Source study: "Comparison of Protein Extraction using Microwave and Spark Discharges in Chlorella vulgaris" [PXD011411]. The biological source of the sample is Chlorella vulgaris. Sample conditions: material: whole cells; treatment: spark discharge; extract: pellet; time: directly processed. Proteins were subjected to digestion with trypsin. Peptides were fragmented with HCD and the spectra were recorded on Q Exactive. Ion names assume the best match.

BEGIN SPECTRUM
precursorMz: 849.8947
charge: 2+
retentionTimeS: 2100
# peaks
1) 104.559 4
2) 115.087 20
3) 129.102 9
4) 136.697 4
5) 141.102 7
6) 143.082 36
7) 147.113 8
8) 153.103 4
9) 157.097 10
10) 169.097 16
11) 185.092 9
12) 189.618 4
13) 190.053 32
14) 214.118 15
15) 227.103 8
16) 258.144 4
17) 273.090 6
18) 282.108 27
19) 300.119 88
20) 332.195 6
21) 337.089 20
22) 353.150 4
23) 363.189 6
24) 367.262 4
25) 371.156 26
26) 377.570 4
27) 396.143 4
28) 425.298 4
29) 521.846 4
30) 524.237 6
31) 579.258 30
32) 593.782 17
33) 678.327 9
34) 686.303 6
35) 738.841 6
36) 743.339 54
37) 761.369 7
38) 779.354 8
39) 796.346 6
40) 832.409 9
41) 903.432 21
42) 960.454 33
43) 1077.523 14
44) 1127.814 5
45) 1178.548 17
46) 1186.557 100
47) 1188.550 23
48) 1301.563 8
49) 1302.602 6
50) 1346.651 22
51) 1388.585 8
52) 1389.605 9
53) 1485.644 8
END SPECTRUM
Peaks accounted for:
115.087  a2
129.102  y1-H2O
141.102  internal-AP-CO
143.082  b2
147.113  y1
157.097  internal-PS-CO
169.097  internal-AP
185.092  internal-PS
214.118  b3
227.103  internal-PE
258.144  y2-H2O
282.108  internal-PSD-H2O
300.119  internal-PSD
363.189  y3
371.156  internal-APSD
579.258  y5
593.782  y11^2
678.327  y6
686.303  y13-NH3^2
743.339  y14^2
796.346  b9
903.432  y8
960.454  y9
1186.557  y11
1301.563  y12
1485.644  y14
Proposed sequence: AAAPSDPEGPQVSESEK, very strong, 99%
Modified residues: none
Chemical formula: C70H111N19O30
Precursor mass error: +0.2 ppm
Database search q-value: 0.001
Protein: Thylakoid lumenal protein (D9Q98_002024, A0A9D4TVW6)
Location: 224-240
Precursor neutral mass: 1697.775 Da
Residues whose order the peaks leave open: P4-S5, P7-E8, P10-Q11, S13-E14, S15-E16